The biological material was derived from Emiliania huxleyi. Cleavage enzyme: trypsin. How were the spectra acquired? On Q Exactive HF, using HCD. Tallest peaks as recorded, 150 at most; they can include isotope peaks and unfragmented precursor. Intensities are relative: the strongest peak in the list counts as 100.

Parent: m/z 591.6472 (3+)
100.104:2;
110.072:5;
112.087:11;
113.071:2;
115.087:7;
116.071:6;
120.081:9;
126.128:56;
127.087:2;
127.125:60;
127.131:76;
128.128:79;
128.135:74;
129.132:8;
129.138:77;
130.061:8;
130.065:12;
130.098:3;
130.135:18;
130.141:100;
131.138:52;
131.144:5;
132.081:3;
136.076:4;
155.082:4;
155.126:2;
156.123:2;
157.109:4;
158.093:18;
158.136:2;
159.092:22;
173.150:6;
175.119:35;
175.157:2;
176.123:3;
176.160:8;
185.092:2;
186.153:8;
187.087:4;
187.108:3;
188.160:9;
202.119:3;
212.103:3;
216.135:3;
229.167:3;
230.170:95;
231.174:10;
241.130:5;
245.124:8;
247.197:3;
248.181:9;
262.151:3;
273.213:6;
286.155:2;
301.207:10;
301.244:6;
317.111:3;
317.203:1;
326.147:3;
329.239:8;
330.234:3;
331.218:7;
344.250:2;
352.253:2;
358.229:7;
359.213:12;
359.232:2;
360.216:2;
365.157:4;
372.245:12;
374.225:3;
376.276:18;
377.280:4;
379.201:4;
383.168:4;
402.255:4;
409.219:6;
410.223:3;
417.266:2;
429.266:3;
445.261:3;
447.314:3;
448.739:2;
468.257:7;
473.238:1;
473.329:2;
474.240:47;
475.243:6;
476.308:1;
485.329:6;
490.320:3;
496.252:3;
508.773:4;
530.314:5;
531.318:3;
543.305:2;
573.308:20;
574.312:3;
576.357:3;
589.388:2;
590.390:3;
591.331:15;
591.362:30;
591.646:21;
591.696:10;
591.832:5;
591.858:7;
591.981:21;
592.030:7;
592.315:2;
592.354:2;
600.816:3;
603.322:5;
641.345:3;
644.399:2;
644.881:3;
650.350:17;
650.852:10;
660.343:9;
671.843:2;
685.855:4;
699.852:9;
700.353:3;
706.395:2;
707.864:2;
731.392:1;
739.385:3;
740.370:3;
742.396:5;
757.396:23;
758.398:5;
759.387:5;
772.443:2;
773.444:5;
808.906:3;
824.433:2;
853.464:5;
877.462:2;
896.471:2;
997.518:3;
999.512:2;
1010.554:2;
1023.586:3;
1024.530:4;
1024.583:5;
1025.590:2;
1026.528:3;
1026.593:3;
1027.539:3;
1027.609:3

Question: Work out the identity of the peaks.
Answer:
y1 +R	175.119
y2 +S	262.151
y7	603.322
y8 +G	660.343
y9 +P	757.396
y9 2+	379.201
y12 2+ +WTR	600.816
y13 2+ +V	650.350
y14 2+ +D	707.864
b1 +[TMT6plex]-E	359.213
b2 +D	474.240
b3 +V	573.308
b4 +W	759.387
b6 2+ +TR	508.773
b12 2+	699.852
y1-H2O	157.109
y1-NH3	158.093
y2-NH3	245.124
y9-H2O	739.385
y9-NH3	740.370
y10-NH3	896.471
y10-NH3 2+	448.739
y11-NH3	997.518
y13-H2O 2+	641.345
b6-NH3	999.512
a1	331.218
a4	731.392
precursor 3+	591.646
PGG internal	212.103
PGGGG internal	326.147
PGGGGG internal	383.168
VWTR internal	543.305
imm(R-NH3)	112.087
imm(W)	159.092
tag ion	230.170
tag reporter	126.128
tag reporter	127.125
tag reporter	127.131
tag reporter	128.128
tag reporter	128.135
tag reporter	129.132
tag reporter	129.138
tag reporter	130.135
tag reporter	130.141
tag reporter	131.138
tag reporter	131.144
y1 iso1	176.123
tag ion iso1	231.174
b1 iso1	360.216
b2 iso1	475.243
b3 iso1	574.312
y13 2+ iso1	650.852
b12 2+ iso1	700.353
y9 iso1	758.398

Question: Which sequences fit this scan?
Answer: [TMT6plex]-EDVWTRPGGGGGISR
Probability correct: 99%

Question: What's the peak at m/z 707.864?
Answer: You are looking at y14 2+ at m/z 707.864, which corresponds to the last 14 residues (DVWTRPGGGGGISR), charge 2+.

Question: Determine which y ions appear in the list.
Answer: y1, y2, y7, y8, y9, y12, y13 and y14.

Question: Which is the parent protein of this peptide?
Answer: coproporphyrinogen oxidase (CPO, R1BIJ4), residues 107 to 121.